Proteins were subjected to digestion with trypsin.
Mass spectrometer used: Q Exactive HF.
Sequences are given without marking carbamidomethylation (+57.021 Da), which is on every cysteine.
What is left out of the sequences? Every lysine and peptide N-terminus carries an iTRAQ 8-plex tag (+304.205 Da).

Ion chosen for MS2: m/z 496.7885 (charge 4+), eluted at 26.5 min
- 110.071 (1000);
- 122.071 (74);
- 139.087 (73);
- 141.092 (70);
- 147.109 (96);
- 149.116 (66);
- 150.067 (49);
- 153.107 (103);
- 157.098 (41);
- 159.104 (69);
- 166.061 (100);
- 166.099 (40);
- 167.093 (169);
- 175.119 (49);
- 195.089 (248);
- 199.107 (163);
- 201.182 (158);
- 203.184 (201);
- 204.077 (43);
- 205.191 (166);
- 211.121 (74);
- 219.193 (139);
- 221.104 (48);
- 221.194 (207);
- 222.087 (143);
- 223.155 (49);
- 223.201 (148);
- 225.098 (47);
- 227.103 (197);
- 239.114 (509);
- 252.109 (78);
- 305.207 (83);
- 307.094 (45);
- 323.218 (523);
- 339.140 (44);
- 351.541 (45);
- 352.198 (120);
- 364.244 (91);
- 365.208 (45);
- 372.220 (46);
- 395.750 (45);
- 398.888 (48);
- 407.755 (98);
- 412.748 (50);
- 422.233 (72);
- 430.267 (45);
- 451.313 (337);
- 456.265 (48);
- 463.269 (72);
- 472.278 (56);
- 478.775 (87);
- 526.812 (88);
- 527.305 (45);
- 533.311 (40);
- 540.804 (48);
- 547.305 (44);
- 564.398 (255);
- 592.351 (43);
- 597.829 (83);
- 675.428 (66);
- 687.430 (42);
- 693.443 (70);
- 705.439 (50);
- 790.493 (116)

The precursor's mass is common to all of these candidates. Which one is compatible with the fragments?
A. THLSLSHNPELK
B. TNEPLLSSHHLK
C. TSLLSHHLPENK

A = THLSLSHNPELK.

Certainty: almost certain, 99%
Matched peaks:
- 110.071: immonium H
- 339.140: internal-SHN
- 372.220: b4^2
- 395.750: y4^2
- 398.888: b8^3
- 451.313: y1
- 463.269: b6-H2O^2
- 472.278: b6^2
- 540.804: b7^2
- 564.398: y2
- 597.829: b8^2
- 675.428: y3-H2O
- 693.443: y3
- 790.493: y4